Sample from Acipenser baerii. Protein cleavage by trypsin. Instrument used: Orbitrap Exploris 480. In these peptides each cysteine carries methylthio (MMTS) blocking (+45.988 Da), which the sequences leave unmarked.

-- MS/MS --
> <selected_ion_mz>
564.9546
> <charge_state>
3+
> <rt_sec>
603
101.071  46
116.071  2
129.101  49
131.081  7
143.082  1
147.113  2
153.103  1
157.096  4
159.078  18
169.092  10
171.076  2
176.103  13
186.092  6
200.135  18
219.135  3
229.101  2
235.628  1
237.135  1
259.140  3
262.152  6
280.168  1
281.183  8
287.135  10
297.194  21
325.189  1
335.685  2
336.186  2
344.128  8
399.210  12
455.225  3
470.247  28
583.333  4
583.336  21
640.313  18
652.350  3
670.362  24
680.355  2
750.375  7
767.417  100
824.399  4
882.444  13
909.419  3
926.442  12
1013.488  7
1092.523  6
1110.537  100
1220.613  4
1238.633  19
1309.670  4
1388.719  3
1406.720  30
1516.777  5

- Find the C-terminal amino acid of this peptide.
  R, that is, arginine.

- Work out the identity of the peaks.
  * 101.071 = imm. Q
* 131.081 = a_2+
* 159.078 = b_2+
* 229.101 = int(PM)
* 235.628 = y_4++
* 259.140 = a_3+
* 262.152 = y_2+
* 287.135 = b_3+
* 297.194 = int(PAK)
* 335.685 = y_6++
* 344.128 = int(PMD)
* 399.210 = y_3+
* 455.225 = b_5+
* 470.247 = y_4+
* 583.333 = y_5+
* 640.313 = int(PAKPMD)
* 652.350 = y_6-H2O+
* 670.362 = y_6+
* 767.417 = y_7+
* 882.444 = y_8+
* 909.419 = b_9-NH3+
* 926.442 = b_9+
* 1013.488 = y_9+
* 1092.523 = b_11-H2O+
* 1110.537 = b_11+
* 1220.613 = y_11-H2O+
* 1238.633 = y_11+
* 1309.670 = y_12+
* 1388.719 = y_13-H2O+
* 1406.720 = y_13+
* 1516.777 = y_14-H2O+

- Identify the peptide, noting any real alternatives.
  TGQPAKPMDPSLAHSR
Confidence in the match: almost certain, 99%

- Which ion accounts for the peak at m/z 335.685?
  Ion: y_6++. m/z: 335.685. Corresponds to the last 6 residues (SLAHSR), charge 2+.

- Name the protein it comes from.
  Zona pellucida AX (ZPAX, A0A1S6PDB2, Acipenser ruthenus), residues 64 to 79.